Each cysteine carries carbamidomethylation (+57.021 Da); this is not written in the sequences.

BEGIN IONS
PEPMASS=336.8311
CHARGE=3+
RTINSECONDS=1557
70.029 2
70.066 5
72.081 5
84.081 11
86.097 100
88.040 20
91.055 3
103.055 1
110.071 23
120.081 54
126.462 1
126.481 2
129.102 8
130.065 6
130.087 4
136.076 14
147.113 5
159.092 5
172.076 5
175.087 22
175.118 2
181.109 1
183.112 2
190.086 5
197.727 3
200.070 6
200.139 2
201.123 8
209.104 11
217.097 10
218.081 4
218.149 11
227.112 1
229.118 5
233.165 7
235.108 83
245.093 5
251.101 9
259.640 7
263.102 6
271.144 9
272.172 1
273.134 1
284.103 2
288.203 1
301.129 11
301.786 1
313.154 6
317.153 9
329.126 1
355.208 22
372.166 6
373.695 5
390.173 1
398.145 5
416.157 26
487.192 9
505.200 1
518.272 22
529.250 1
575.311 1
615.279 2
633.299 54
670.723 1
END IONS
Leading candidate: DFIDYHAK (prob. 99%)
Modifications: none | Precursor mass error: +0.2 ppm | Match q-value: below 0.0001 | Source protein: Phosphopantothenate-cysteine ligase (SMACR_05243, A0A8S8ZTD0) | Taxon: Sordaria macrospora | Neutral mass: 1007.471 Da
Ions assigned: 84.081 immonium K-NH3, 86.097 immonium L/I, 88.040 a1, 110.071 immonium H, 120.081 immonium F, 129.102 y1-H2O, 130.087 y1-NH3, 136.076 immonium Y, 147.113 y1, 181.109 int. HA-CO, 200.139 y2-H2O, 201.123 y2-NH3, 209.104 int. HA, 218.149 y2, 229.118 int. ID, 235.108 a2, 245.093 b2-H2O, 259.640 y4 2+, 263.102 b2, 273.134 int. YH-CO, 301.129 int. YH, 317.153 y5 2+, 355.208 y3, 372.166 int. YHA, 373.695 y6 2+, 416.157 int. DYH, 487.192 int. DYHA, 518.272 y4, 633.299 y5

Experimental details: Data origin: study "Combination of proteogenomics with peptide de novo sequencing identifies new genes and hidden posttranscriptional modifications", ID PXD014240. Sampled organism(s): Sordaria macrospora. The proteins were cleaved with trypsin.